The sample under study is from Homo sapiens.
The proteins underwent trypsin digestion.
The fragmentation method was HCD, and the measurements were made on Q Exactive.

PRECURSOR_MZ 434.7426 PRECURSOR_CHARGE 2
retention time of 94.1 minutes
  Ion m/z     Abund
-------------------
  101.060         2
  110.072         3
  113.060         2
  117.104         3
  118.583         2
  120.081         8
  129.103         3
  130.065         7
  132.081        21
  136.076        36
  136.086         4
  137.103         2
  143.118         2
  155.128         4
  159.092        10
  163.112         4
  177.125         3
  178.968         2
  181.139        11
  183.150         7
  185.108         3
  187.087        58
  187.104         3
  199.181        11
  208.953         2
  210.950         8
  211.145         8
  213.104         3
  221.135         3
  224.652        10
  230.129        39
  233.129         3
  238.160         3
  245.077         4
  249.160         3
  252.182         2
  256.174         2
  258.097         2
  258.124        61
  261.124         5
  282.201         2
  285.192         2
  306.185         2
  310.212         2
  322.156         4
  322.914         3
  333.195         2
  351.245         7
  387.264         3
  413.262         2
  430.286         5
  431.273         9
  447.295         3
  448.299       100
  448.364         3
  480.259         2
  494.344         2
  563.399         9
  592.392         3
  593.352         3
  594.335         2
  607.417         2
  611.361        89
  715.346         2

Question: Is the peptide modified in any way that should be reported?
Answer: Reportable modification: yes; a heavy SILAC label on R7.

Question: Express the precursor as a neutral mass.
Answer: Subtract 1.00728 from the m/z and multiply the result by 2: 867.471 Da.

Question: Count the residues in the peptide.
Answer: It has 7 residues.

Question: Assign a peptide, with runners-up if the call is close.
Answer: AWYPLGR(+6)
Confidence: high

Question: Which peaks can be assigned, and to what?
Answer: 181.139 -> y1, 238.160 -> y2, 351.245 -> y3, 448.299 -> y4, 224.652 -> y4++, 611.361 -> y5, 306.185 -> y5++, 258.124 -> b2, 221.135 -> y2-NH3, 430.286 -> y4-H2O, 431.273 -> y4-NH3, 594.335 -> y5-NH3, 230.129 -> a2, 183.150 -> int PL-CO, 211.145 -> int PL, 233.129 -> int YP-CO, 261.124 -> int YP, 136.076 -> Imm-Y, 159.092 -> Imm-W

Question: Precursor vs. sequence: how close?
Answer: From the calculated m/z, 434.7422, an error of +0.9 ppm follows.

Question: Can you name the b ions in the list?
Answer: b2.